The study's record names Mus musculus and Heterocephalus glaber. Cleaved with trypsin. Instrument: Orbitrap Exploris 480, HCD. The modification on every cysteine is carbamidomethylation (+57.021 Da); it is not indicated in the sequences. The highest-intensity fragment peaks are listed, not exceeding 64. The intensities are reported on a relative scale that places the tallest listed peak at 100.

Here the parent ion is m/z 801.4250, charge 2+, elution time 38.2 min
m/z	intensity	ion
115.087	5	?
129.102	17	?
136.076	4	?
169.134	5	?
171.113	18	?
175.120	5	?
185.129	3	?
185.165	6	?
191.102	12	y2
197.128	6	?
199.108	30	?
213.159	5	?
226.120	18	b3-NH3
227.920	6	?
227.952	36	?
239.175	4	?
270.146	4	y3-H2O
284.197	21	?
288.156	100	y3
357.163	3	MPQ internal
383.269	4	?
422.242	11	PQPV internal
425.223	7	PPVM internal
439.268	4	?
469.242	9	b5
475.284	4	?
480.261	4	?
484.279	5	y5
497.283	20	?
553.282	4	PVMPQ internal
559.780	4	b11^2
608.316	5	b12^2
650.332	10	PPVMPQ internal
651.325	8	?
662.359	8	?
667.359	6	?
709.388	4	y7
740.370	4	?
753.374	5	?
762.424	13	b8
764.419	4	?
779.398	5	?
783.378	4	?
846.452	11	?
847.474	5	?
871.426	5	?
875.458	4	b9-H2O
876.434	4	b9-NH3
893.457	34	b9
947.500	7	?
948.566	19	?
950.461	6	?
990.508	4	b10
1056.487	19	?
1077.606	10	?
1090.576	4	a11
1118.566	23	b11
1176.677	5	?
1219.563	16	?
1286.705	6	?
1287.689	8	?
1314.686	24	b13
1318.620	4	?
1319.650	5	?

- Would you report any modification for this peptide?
  No, none.

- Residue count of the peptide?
  Length: 16 residues.

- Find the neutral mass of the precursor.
  Subtract 1.00728 from the m/z and multiply the result by 2: 1600.835 Da.

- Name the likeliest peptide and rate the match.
  GGKPEPPVMPQPVPTA (prob. 0.99)
Likely co-fragmented peptide: VALVYGQMNEPPGAR/2 at m/z 801.41, with 171.11 [b2], 175.12 [y1], 284.20 [b3], 497.28 [y5], 740.37 [y7], 1056.49 [y10], 1318.62 [y12]